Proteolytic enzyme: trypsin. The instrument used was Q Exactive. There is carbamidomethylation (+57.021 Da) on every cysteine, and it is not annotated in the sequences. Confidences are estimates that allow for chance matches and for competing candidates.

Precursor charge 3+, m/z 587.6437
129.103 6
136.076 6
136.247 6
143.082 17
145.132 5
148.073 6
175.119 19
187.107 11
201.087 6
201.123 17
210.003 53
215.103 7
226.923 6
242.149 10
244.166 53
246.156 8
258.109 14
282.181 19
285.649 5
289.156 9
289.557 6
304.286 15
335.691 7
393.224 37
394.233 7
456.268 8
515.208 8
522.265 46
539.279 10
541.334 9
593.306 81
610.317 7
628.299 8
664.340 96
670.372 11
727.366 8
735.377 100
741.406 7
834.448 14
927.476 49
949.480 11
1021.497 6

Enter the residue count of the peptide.
Peptide length = 17 residues.

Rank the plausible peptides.
LSVLQEAADVAAAEFAR (0.99)

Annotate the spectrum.
m/z 143.082: internal AA
m/z 175.119: y(1)+
m/z 187.107: internal SV
m/z 201.087: internal EA
m/z 201.123: b(2)+
m/z 215.103: internal DV
m/z 242.149: internal LQ
m/z 246.156: y(2)+
m/z 258.109: internal QE
m/z 282.181: b(3)-H2O+
m/z 393.224: y(3)+
m/z 522.265: y(4)+
m/z 541.334: b(5)+
m/z 593.306: y(5)+
m/z 664.340: y(6)+
m/z 670.372: b(6)+
m/z 735.377: y(7)+
m/z 741.406: b(7)+
m/z 834.448: y(8)+
m/z 927.476: b(9)+
m/z 949.480: y(9)+